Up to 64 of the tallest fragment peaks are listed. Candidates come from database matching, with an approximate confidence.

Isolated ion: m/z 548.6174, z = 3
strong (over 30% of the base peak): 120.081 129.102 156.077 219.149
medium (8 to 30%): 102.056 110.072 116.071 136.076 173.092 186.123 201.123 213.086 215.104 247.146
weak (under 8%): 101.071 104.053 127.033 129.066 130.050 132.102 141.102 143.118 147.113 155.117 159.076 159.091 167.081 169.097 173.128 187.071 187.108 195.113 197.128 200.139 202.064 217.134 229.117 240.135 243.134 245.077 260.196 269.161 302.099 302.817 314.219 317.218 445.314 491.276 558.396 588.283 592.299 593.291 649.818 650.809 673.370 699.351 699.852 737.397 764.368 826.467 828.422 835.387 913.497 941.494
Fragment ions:
- E immonium, 102.06
- M immonium, 104.05
- F immonium, 120.08
- y1, 132.10
- Y immonium, 136.08
- a2, 219.15
- b2, 247.15
- y2, 260.20
- int. DAD, 302.10
- int. KGK, 314.22
- y3, 317.22
- y4, 445.31
- y5, 558.40
- y10^2, 592.30
- y11^2, 649.82
- y12^2, 699.35
- y12^2 isotope, 699.85
ID: FVVDADEM[Oxidation]YLKGKL
Reliability: almost certain, 99%
Modified residues: oxidation on M8
Molecular formula: C75H118N16O23S
Precursor error: +1.7 ppm
Explained intensity: 40%
Cleavages seen: 8 of 13
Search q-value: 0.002
Order not fixed by the main ion series: F1-V2, A5-Y9

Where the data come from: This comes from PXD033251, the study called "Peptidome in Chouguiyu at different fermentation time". The specimen is from Siniperca chuatsi. Sample conditions: material: fermented fish (Chouguiyu); treatment: spontaneous fermentation; time: 8 days fermentation; extract: peptide extract (0.01 M HCl, ethanol deproteinised). No protease step here; the peptides were measured undigested. The peptide ions were fragmented by HCD; the mass spectrometer was Q Exactive HF.